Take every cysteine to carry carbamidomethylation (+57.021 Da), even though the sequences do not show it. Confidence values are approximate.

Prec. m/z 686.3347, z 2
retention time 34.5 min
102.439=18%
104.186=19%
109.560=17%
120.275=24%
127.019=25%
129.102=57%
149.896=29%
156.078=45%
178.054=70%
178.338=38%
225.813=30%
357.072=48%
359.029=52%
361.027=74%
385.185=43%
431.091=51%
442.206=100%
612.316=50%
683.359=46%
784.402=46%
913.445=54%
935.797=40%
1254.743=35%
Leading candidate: GVSSQETAGIGASAH, probability 99%
Mods: none
Theoretical neutral mass: 1370.6426 Da
Precursor mass error: +8.9 ppm
Matched intensity: 44%
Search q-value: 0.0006
Measured neutral mass: 1370.655 Da
Stretches of unproven order: G1-Q5, G9-I10, A12-A14
Peak labels: y5 442.206, a2 129.102, y10 913.445, y7 612.316, y8 683.359, y9 784.402, y1 156.078, y4 385.185

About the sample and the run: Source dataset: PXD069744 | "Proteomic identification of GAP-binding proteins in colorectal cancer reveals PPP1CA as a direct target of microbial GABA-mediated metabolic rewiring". The biological material was derived from Homo sapiens. Sample conditions: strain: RKO; material: cell lysate; health: colorectal cancer; treatment: glyceraldehyde 3-phosphate. Protease used: trypsin. Setup: Orbitrap Fusion Lumos, HCD.